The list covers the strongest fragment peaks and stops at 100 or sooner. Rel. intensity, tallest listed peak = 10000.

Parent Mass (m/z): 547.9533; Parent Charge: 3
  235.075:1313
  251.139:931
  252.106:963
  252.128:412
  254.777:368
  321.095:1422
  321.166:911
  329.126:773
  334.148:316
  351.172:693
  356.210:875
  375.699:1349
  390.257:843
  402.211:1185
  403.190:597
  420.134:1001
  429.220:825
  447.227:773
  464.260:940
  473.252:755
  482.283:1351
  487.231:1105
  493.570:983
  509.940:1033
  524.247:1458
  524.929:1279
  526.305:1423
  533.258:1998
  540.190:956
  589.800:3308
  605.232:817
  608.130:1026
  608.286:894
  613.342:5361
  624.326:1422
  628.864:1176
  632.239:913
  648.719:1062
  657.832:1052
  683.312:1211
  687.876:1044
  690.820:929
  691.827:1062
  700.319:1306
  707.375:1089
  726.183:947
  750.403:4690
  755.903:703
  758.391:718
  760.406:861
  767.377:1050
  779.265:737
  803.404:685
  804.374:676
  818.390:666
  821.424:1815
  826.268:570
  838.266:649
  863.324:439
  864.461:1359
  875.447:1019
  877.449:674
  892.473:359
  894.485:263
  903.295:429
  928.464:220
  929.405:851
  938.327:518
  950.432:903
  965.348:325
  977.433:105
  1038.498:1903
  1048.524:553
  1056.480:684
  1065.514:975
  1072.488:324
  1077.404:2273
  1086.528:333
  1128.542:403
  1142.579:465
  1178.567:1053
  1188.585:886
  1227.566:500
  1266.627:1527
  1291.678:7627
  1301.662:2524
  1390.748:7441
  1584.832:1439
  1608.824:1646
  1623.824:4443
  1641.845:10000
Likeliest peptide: NHVLLEDAHSHTLR
Estimated confidence: 99%
Modified residues: none; Share of listed intensity explained: 46%; Cleavages seen: 9 of 13; Protein: Sialoadhesin (SIGLEC1, Q9BZZ2); Neutral mass: 1640.838 Da
Peak identities:
y_4+ 526.305
y_5+ 613.342
y_6+ 750.403
y_6++ 375.699
y_9+ 1065.514
y_9++ 533.258
y_10++ 589.800
y_11+ 1291.678
y_12+ 1390.748
y_13+++ 509.940
b_2+ 252.106
b_3+ 351.172
b_4+ 464.260
b_7+ 821.424
y_9-H2O++ 524.247
y_13-NH3++ 755.903
b_3-NH3+ 334.148
b_4-NH3+ 447.227
b_7-H2O+ 803.404
b_7-NH3+ 804.374
b_7-H2O++ 402.211
precursor+ 1641.845

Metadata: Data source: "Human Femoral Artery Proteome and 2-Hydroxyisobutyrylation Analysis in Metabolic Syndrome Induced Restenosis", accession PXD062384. Species sampled: Homo sapiens. Protein digestion was performed with trypsin. Acquired on timsTOF Pro. Multiply charged fragments may be listed at their singly charged m/z, since the data were charge-deconvoluted.